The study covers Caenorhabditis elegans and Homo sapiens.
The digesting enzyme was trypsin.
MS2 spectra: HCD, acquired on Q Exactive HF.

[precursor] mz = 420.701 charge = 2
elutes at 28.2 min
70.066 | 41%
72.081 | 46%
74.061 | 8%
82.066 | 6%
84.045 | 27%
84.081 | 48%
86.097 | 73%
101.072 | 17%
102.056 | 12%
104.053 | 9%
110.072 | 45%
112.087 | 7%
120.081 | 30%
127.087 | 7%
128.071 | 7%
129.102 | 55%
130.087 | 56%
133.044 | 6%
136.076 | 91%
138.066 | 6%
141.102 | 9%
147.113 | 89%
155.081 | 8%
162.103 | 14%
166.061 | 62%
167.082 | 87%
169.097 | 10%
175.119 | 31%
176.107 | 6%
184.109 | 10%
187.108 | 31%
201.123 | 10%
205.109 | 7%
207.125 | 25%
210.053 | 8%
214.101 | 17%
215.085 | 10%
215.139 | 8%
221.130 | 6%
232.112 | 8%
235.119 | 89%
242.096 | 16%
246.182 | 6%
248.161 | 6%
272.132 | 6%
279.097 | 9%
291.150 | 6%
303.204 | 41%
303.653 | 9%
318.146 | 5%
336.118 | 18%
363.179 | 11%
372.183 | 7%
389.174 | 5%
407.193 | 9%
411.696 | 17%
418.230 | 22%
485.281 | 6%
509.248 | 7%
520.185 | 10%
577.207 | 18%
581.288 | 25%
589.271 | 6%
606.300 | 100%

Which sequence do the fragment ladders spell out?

A precursor at m/z 420.701 with charge 2+ means a neutral mass of 839.387 Da.

y series, read from the C-terminus, starting from water plus a proton (19.018):
y1 147.113: +128.095 = K
y2 246.182: +99.069 = V
y3 303.204: +57.022 = G
y4 418.230: +115.026 = D
y5 581.288: +163.058 = Y
Between the last y ion and the whole peptide (MH+): 259.11 = perhaps C(+57.02) + V, or M + Q (order unknown)

Combined: <gap 259.11>YDGVK. These steps give only the mass of each gap.

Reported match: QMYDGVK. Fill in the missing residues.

259.11: QM, 259.099 by calculation
The whole peptide comes to 839.385 Da, against 839.387 measured.

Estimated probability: 99%
Matched peaks:
72.081	immonium V
84.045	immonium Q-NH3
84.081	immonium K-NH3
101.072	a1
104.053	immonium M
129.102	y1-H2O
130.087	y1-NH3
136.076	immonium Y
147.113	y1
232.112	a2
242.096	b2-H2O
246.182	y2
291.150	y5++
303.204	y3
336.118	int. YDG
411.696	prec-H2O++
418.230	y4
520.185	b4-H2O
577.207	b5-H2O
581.288	y5